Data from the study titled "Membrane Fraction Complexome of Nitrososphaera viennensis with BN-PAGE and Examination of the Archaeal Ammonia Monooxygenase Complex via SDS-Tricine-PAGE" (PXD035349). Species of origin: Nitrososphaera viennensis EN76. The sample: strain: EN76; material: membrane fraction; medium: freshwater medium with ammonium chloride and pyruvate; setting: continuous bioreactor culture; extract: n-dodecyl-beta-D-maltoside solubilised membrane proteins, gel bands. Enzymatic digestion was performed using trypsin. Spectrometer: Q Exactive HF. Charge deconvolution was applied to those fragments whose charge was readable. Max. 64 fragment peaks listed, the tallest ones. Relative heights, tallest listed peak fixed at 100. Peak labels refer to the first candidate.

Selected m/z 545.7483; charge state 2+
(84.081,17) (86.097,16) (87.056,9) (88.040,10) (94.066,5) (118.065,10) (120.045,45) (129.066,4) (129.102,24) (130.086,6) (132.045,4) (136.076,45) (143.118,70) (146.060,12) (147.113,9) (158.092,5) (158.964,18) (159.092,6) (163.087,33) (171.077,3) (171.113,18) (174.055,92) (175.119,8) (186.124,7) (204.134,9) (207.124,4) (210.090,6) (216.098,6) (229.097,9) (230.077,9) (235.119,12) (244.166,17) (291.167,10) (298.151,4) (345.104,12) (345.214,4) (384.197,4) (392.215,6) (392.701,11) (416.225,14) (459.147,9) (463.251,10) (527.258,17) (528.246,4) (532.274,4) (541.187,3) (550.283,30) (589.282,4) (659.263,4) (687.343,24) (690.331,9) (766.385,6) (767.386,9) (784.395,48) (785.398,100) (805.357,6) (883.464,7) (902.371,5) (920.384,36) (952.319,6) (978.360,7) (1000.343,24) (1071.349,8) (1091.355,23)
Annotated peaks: y1 = 147.113, y2 = 244.166, y3 = 345.214, y5 = 589.282, y6 = 690.331, y7 = 805.357, y8 = 920.384, b2 = 171.113, y1-H2O = 129.102, y1-NH3 = 130.086, y8-H2O = 902.371, a2 = 143.118, Imm-K-NH3 = 84.081, Imm-L/I = 86.097, Imm-D = 88.040
First choice: GIDDTDETPK, probability 99%
Elemental formula: C44H71N11O21
Monoisotopic mass: 1089.4826 Da
Precursor mass error: -0.5 ppm
Matched intensity: 25%
Species: Nitrososphaera viennensis
Measured neutral mass: 1089.482 Da